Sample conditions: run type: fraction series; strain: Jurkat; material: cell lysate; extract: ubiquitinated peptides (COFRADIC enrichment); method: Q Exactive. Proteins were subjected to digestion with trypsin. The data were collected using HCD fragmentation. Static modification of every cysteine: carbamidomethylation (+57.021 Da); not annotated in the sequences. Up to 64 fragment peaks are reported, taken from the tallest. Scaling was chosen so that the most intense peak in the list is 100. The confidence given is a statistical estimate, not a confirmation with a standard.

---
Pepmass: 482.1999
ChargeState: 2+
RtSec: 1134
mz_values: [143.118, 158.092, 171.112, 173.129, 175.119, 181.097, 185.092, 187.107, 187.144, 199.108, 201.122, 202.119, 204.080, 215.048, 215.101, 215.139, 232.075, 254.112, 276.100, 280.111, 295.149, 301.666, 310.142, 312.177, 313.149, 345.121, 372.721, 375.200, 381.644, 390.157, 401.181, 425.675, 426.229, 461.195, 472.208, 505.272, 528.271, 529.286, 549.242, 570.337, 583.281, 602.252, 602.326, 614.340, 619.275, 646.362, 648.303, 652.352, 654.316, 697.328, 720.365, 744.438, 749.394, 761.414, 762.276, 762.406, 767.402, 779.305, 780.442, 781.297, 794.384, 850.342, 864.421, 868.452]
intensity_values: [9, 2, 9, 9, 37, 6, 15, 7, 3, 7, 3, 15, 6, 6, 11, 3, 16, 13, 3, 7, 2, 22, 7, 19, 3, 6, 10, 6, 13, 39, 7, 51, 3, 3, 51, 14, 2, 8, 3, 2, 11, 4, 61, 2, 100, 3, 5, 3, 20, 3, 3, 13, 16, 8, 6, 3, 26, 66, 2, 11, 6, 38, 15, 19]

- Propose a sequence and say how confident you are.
  (ac)-AACFCHR (secure)

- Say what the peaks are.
  619.275 = y(4) | 779.305 = y(5) | 472.208 = y(3) | 425.675 = y(6)^2+ | 390.157 = y(5)^2+ | 850.342 = y(6) | 175.119 = y(1) | 312.177 = y(2) | 232.075 = internal AC | 185.092 = b(2) | 381.644 = y(5)-NH3^2+ | 310.142 = y(4)^2+ | 762.276 = y(5)-NH3 | 204.080 = internal AC-CO | 345.121 = b(3) | 602.252 = y(4)-NH3 | 295.149 = y(2)-NH3 | 158.092 = y(1)-NH3

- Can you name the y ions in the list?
  y1, y2, y3, y4, y5 and y6.